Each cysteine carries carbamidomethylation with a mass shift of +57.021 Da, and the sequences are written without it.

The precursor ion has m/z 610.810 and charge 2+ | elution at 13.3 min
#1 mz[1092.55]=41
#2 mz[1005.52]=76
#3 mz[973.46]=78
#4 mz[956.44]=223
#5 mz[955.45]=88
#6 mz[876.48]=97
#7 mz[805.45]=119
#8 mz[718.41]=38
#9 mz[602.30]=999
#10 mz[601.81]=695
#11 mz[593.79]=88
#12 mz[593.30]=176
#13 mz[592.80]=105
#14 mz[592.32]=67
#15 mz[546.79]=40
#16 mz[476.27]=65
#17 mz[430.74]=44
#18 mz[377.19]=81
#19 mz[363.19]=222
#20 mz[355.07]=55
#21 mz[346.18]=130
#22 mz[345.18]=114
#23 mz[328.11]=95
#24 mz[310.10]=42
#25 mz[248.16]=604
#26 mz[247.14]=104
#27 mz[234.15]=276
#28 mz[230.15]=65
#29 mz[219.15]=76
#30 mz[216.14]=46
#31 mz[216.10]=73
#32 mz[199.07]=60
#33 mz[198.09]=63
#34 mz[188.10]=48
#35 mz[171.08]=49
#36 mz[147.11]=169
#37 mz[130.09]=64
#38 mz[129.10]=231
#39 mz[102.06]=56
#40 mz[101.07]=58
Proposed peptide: QSEASNKLDTK
Confidence: very high
Runners-up: nothing close
Molecular formula: C49H85N15O21 | Calculated mass: 1219.6044 Da | Matched intensity: 77% | Backbone bonds with an ion: 9 of 10 | Source protein: Nucleotide sugar transporter SLC35D1 (Slc35d1, A2AKQ0) | Residues: 340-350 | Precursor neutral mass: 1219.605 Da | Order not fixed by the main ion series: N6-K7
Fragment assignments: a1 (101.07); imm. E (102.06); y1-H2O (129.10); y1-NH3 (130.09); y1 (147.11); a2 (188.10); b2-H2O (198.09); b2-NH3 (199.07); b2 (216.10); y2-H2O (230.15); y2 (248.16); b3-NH3 (328.11); y3-H2O (345.18); y3 (363.19); y4 (476.27); y10^2+ (546.79); parent-H2O^2+ (601.81); parent-NH3^2+ (602.30); y6 (718.41); y7 (805.45); y8 (876.48); b9-H2O (955.45); b9-NH3 (956.44); b9 (973.46); y9 (1005.52); y10 (1092.55)

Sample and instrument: The sample under study is from Mus musculus. Conditions of this sample: material: primary hepatocytes; genotype: liver-specific Cluh knockout. The protease used was trypsin. Acquisition details: instrument Q Exactive, fragmentation HCD.